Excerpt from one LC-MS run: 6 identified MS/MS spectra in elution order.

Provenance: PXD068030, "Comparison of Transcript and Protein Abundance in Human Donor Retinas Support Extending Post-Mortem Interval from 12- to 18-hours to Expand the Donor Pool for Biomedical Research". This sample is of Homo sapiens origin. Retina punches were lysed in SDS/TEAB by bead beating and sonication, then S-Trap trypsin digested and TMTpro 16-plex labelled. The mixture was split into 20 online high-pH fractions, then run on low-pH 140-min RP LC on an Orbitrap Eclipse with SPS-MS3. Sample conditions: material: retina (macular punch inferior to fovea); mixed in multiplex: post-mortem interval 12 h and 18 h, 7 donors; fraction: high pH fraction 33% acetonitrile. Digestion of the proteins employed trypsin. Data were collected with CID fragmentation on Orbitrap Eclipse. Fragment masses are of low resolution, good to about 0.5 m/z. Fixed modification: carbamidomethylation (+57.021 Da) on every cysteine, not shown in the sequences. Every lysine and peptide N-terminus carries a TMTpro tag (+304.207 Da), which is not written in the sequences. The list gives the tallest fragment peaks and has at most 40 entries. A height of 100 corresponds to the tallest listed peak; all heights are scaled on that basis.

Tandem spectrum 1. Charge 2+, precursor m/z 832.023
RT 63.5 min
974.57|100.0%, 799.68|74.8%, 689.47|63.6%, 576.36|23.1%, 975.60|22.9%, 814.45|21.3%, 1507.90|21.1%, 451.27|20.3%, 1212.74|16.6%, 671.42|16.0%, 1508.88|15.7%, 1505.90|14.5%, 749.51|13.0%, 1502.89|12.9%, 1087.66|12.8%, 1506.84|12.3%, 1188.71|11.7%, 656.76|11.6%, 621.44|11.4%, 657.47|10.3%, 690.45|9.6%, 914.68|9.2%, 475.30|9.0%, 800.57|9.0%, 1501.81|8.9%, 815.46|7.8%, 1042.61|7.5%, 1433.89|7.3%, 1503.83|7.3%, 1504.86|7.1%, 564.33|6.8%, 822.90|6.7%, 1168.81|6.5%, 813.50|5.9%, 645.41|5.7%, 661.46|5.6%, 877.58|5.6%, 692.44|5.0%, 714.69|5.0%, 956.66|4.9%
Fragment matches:
451.27 y1
564.33 y2
621.44 y3
692.44 y4
749.51 y5
877.58 y7
974.57 y8
1087.66 y9
1188.71 y10
475.30 b2
576.36 b3
689.47 b4
914.68 b7
1042.61 b9
1212.74 b11
956.66 y8-H2O
671.42 b4-H2O
661.46 a4
822.90 precursor-H2O^2
690.45 b4+i
975.60 y8+i
Sequence: GLTLPGAGAGIK (0.99)

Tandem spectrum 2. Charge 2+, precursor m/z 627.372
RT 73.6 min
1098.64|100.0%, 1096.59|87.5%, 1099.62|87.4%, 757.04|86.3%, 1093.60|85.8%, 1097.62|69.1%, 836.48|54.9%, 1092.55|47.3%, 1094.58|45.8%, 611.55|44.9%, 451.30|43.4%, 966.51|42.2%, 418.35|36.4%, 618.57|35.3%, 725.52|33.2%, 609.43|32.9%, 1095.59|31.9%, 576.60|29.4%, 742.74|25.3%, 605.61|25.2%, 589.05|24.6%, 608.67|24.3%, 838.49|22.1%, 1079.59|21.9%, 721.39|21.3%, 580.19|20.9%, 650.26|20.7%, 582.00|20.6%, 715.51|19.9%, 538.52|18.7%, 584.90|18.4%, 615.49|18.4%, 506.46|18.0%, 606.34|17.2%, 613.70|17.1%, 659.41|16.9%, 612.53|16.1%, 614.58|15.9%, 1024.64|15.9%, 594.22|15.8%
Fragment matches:
836.48 y6
418.35 b1
725.52 b3
838.49 b4
966.51 b5
1079.59 b6
618.57 precursor-H2O^2
Sequence: LFCLQLR (0.90)

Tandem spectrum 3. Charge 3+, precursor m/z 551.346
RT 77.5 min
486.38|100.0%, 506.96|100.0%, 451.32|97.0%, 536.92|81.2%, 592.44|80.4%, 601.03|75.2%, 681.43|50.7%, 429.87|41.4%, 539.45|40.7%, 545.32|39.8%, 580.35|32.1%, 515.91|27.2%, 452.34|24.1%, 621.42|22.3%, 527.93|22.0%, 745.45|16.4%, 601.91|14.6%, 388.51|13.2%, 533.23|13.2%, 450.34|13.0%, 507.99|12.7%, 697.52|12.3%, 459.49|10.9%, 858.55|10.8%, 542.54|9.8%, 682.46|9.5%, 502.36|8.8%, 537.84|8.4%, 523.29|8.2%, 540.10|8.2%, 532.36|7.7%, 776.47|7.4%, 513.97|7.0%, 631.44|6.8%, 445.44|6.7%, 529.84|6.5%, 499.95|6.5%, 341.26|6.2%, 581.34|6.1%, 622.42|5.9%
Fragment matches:
451.32 y1
580.35 y2
681.43 y3
341.26 y3^2
532.36 b2
631.44 b3
745.45 b4
858.55 b5
429.87 b5^2
486.38 b6^2
536.92 b7^2
776.47 y4-H2O
445.44 y5-H2O^2
502.36 y6-H2O^2
527.93 b7-H2O^2
592.44 b8-H2O^2
545.32 precursor-H2O^3
452.34 y1+i
581.34 y2+i
682.46 y3+i
Sequence: NIVNLLTEK (0.99)

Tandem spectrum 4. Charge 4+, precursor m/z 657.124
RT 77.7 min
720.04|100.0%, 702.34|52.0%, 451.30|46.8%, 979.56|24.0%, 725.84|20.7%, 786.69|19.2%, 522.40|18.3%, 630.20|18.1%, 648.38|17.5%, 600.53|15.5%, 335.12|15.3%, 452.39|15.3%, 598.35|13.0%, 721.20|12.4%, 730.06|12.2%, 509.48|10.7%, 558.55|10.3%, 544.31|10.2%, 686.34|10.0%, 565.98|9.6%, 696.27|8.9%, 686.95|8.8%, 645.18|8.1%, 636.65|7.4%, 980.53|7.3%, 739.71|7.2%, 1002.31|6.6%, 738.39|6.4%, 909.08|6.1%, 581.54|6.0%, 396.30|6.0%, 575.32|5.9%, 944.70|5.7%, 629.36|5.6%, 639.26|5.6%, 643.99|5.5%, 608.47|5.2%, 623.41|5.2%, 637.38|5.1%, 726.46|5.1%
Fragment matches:
451.30 y1
522.40 y2
623.41 y3
738.39 y4
720.04 y18^3
509.48 b6^2
565.98 b7^2
730.06 b10^2
786.69 b11^2
944.70 b15^2
1002.31 b16^2
575.32 y9-H2O^2
452.39 y1+i
Sequence: YGHELLINTLITSGADTAK (0.99)

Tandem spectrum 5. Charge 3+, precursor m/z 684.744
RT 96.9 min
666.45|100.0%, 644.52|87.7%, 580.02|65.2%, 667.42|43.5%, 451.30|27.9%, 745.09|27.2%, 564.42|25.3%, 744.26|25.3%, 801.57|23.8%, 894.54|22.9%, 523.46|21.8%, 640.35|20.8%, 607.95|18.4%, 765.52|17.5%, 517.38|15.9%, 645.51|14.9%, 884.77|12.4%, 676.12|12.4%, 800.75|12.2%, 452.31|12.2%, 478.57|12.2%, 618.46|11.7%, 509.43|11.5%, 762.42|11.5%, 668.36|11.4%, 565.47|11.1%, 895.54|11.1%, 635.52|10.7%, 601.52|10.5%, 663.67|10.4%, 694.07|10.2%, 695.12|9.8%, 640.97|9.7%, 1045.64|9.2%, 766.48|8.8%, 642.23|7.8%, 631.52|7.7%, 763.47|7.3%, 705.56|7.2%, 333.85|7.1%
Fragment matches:
666.45 y6
333.85 y6^2
765.52 y7
894.54 y8
517.38 b2
618.46 b3
705.56 b4
762.42 b5
1045.64 b7
580.02 b8^2
644.52 b9^2
694.07 b10^2
635.52 b9-H2O^2
667.42 y6+i
763.47 b5+i
766.48 y7+i
895.54 y8+i
Sequence: LVTSGPWLEVPPIALR (0.99)

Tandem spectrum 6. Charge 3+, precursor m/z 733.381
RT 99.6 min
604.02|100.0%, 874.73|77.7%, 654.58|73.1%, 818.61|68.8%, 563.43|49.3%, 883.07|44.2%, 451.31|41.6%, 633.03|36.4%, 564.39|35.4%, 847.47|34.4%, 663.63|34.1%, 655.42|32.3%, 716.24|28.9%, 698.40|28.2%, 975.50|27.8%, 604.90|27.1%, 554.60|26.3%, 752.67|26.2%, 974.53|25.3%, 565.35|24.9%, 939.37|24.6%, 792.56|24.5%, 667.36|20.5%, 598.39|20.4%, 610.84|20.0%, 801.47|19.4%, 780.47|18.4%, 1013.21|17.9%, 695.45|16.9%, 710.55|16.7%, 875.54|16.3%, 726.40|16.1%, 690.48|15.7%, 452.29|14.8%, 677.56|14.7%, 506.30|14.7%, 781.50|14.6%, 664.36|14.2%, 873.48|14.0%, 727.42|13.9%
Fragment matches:
506.30 y4
563.43 y5
726.40 y6
873.48 y7
974.53 y8
780.47 b4
663.63 b9^2
818.61 b11^2
939.37 b14^2
604.02 b8-H2O^2
654.58 b9-H2O^2
Sequence: TVDCPFTVTFYGALFR (0.90)